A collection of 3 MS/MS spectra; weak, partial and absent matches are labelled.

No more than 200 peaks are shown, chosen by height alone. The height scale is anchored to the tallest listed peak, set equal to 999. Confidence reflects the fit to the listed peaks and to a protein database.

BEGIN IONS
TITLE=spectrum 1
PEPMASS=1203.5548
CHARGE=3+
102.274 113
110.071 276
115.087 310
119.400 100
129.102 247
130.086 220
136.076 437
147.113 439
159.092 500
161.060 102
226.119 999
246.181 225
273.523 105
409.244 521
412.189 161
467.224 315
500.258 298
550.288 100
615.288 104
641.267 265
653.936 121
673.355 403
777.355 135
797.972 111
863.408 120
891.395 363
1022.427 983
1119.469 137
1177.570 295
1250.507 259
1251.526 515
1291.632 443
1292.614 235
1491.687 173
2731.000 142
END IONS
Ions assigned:
147.11	y1+
246.18	y2+
409.24	y3+
673.36	y5+
1177.57	y9+
467.22	b4+
777.36	b6+
891.40	b7+
129.10	y1-H2O+
130.09	y1-NH3+
863.41	a7+
226.12	int(PQ)
641.27	int(PQWGGD)
110.07	imm H
136.08	imm Y
159.09	imm W
Best match: SLEHFYNMPMPQWGGDLNSLNFDEITYYVK (confidence 90%)

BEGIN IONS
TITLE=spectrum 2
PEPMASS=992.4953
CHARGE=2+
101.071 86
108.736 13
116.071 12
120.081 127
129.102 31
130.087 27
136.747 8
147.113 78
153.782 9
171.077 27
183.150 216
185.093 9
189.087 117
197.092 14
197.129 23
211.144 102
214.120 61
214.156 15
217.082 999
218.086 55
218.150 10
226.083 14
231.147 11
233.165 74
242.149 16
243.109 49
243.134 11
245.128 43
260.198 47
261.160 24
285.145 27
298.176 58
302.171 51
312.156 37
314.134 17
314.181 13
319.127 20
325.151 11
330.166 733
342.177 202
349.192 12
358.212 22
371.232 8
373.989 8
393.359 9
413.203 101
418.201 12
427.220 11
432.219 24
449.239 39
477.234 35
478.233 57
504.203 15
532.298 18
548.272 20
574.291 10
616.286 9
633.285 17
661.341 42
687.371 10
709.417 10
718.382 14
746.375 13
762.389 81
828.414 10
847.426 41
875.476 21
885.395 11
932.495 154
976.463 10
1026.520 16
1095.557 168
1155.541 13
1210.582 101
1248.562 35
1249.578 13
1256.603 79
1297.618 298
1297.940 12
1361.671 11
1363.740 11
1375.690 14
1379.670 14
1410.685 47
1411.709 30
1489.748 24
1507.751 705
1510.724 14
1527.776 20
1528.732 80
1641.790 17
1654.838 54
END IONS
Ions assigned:
147.11	y1+
260.20	y2+
532.30	y4+
661.34	y5+
762.39	y6+
875.48	y7+
932.50	y8+
1095.56	y9+
1210.58	y10+
1297.62	y11+
1507.75	y13+
1654.84	y14+
217.08	b2+
330.17	b3+
477.23	b4+
574.29	b5+
687.37	b6+
129.10	y1-H2O+
130.09	y1-NH3+
371.23	y3-H2O+
1489.75	y13-H2O+
312.16	b3-H2O+
189.09	a2+
302.17	a3+
449.24	a4+
183.15	int(PL-CO)
211.14	int(PL)
233.17	int(LF-CO)
243.13	int(EL)
245.13	int(FP)
261.16	int(LF)
298.18	int(PLS)
358.21	int(LFP)
413.20	int(PLSD)
633.29	int(PLSDYG)
120.08	imm F
218.09	b2+ M+1
Best match: SELFPLSDYGLTEE[Methyl]EIK (confidence 45%) / SELFPLSDYGLTEEE[Methyl]IK (confidence 45%)
These differ only in where the modification sits.

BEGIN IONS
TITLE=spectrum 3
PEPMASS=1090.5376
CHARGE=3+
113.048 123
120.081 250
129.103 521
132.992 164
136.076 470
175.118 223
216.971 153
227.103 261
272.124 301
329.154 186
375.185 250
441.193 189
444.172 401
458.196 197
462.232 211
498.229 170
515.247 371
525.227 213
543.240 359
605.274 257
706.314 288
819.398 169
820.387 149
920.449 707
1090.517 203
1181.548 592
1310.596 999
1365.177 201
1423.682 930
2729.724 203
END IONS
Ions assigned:
175.12	y1+
329.15	y3+
458.20	y4+
605.27	y5+
706.31	y6+
819.40	y7+
920.45	y8+
1181.55	y10+
1310.60	y11+
1423.68	y12+
272.12	b3+
444.17	b5+
543.24	b6+
525.23	b6-H2O+
515.25	a6+
375.19	int(VSST)
120.08	imm F
136.08	imm Y
Best match: DGVDGVVSSTKPLSYGGNIIENFTLTFEN[Ammonia-loss]GR (confidence 40%) / something unlisted (confidence 60%)

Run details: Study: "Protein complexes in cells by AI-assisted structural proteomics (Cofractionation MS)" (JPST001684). Sample origin: Bacillus subtilis subsp. subtilis str. 168. Peptides were generated by digestion with trypsin. Analysis was carried out on Q Exactive.